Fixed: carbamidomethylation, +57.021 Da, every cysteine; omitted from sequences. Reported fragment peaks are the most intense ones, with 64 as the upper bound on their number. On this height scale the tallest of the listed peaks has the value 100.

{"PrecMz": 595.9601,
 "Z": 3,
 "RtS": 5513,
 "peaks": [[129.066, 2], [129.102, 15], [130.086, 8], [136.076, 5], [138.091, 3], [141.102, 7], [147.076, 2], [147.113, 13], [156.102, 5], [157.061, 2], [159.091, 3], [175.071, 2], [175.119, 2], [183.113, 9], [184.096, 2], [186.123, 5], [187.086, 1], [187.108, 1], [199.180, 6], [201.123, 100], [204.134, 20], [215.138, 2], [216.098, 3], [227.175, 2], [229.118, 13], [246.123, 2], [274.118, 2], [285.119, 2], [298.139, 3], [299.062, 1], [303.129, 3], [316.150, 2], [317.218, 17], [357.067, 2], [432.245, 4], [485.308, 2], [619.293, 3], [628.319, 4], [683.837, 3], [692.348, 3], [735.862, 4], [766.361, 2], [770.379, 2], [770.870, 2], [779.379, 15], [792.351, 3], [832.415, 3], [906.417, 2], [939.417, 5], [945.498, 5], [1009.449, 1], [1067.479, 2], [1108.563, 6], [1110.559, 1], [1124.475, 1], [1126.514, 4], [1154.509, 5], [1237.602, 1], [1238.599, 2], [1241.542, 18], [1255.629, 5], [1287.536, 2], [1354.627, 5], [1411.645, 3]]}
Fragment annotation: y1-H2O (129.102), y1-NH3 (130.086), Y immonium (136.076), internal SS-CO (147.076), y1 (147.113), internal SS-H2O (157.061), internal SS (175.071), y2-H2O (186.123), y2-NH3 (187.108), a2 (201.123), y2 (204.134), internal SQ (216.098), b2 (229.118), internal SSQ-H2O (285.119), b3-H2O (298.139), internal SSQ (303.129), b3 (316.150), y3 (317.218), y4 (432.245), y10 2+ (628.319), y11-NH3 2+ (683.837), y11 2+ (692.348), y12 2+ (735.862), y13-H2O 2+ (770.379), y13-NH3 2+ (770.870), y13 2+ (779.379), y7 (832.415), y8 (945.498), y9 (1108.563), b9 (1110.559), y10-NH3 (1238.599), y10 (1255.629), b11 (1354.627)
Putative IDs:
- DLSSQFYLREDDLGK, 99%
Chemical formula: C78H120N20O28 | Calculated monoisotopic mass: 1784.8581 Da | Mass error: +0.2 ppm | Backbone bonds with an ion: 12 of 14 | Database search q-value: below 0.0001 | Precursor neutral mass: 1784.858 Da | Residues whose order the peaks leave open: D1-L2, E10-D11
Looks chimeric with: LISWYDNEFGYSHR (3+, m/z 596.28): y1 (175.119), b2 (227.175), y5 (619.293), y6 (766.361), y8 (1009.449), y9 (1124.475), y10 (1287.536)

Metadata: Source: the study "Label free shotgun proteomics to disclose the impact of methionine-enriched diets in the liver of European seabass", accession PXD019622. Organism: Dicentrarchus labrax. Sample details: material: liver; time: 85 days of feeding. Protein cleavage by trypsin. Mass spectrometer used: Q Exactive.